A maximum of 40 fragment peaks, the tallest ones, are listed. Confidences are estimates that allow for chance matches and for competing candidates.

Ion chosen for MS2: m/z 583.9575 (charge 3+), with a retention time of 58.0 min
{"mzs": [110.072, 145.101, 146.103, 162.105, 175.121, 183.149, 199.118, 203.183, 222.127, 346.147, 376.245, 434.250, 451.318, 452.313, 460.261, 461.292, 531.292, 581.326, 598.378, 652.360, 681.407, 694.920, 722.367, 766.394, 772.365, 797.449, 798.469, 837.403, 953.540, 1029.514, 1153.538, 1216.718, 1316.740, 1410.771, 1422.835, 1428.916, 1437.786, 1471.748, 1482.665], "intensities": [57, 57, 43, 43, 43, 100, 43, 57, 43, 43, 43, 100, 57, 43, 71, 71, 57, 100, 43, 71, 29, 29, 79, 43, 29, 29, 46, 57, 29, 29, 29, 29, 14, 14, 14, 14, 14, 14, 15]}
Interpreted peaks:
y1 175.12
y3-NH3^2 222.13
b1 434.25
y3 460.26
b2 581.33
b3 652.36
y5 722.37
b4 766.39
y6 837.40
Match: [iTRAQ8plex]-EFANFDFDVWR (confident)
Mass error: +2.4 ppm; Bonds covered: 8 of 10; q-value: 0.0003; Species: Homo sapiens; Precursor neutral mass: 1748.851 Da; Stretches of unproven order: F7-D8, V9-W10

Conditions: Sample from Homo sapiens. Recorded for this sample: strain: Calu-3; material: cells. Enzyme: trypsin. Which instrument? TripleTOF 5600.